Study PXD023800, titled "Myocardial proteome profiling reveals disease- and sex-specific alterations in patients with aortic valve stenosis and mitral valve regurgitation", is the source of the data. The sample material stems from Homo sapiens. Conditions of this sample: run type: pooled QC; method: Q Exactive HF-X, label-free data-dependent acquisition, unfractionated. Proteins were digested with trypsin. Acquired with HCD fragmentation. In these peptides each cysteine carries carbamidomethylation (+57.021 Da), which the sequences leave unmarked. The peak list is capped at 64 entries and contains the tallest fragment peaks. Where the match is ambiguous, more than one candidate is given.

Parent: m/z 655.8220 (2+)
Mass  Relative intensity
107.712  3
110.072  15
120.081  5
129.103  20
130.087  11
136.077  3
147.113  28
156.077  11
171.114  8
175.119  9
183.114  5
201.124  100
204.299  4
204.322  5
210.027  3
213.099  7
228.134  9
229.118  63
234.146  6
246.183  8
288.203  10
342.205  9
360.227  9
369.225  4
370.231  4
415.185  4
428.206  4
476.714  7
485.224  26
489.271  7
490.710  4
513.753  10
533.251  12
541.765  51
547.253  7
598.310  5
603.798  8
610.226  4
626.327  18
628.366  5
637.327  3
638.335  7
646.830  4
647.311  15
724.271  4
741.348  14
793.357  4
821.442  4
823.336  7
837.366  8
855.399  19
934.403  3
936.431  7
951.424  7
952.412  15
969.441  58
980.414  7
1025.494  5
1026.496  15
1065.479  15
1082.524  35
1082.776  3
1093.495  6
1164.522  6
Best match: DIINNDHENVK, very high, 99%
Mods: none | Calculated mass: 1309.6262 Da | Explained intensity: 73% | Cleavages seen: 10 of 10 | Order taken from the database: none
Annotated peaks: 147.113 y1; 246.183 y2; 360.227 y3; 489.271 y4; 626.327 y5; 741.348 y6; 855.399 y7; 428.206 y7 2+; 969.441 y8; 485.224 y8 2+; 1082.524 y9; 541.765 y9 2+; 598.310 y10 2+; 229.118 b2; 342.205 b3; 951.424 b8; 1065.479 b9; 1164.522 b10; 129.103 y1-H2O; 130.087 y1-NH3; 952.412 y8-NH3; 476.714 y8-NH3 2+; 533.251 y9-NH3 2+; 934.403 b8-NH3; 201.124 a2; 647.311 precursor-NH3 2+; 228.134 int. IN; 110.072 H immonium